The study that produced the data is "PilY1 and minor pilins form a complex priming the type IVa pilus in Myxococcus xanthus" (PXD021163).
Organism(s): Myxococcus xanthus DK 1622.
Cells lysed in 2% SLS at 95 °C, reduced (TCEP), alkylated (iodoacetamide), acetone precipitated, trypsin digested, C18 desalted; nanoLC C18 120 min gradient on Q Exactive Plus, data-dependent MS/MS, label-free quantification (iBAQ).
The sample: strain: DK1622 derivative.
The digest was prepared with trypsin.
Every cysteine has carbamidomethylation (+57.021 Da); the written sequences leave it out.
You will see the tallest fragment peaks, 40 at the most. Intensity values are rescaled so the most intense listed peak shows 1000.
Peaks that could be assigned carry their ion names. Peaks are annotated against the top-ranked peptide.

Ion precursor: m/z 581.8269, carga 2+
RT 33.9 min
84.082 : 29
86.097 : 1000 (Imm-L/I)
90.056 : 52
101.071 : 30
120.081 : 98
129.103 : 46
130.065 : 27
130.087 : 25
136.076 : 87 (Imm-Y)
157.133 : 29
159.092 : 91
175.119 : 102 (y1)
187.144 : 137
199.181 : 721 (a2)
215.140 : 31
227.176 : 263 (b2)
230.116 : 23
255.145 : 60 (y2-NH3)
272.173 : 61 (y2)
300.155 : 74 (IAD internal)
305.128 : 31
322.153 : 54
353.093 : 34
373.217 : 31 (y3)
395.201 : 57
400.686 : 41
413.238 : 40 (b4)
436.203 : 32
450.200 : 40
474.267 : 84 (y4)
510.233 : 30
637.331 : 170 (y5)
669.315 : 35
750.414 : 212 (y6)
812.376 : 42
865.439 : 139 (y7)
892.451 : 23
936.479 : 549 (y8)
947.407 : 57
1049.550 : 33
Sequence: LIADLYTTPR, probability 90%; LLADLYTTPR, probability 10%
These differ only by I and L, which have the same mass.
PTMs: none | Monoisotopic mass: 1161.6394 Da | Mass error: -0.1 ppm | Matched intensity: 76% | Cleavages seen: 8 of 9 | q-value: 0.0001 | Protein: Lipoprotein (MXAN_5243, Q1D1S8) | Protein's organism: Myxococcus xanthus | Neutral mass: 1161.639 Da | Residues whose order the peaks leave open: none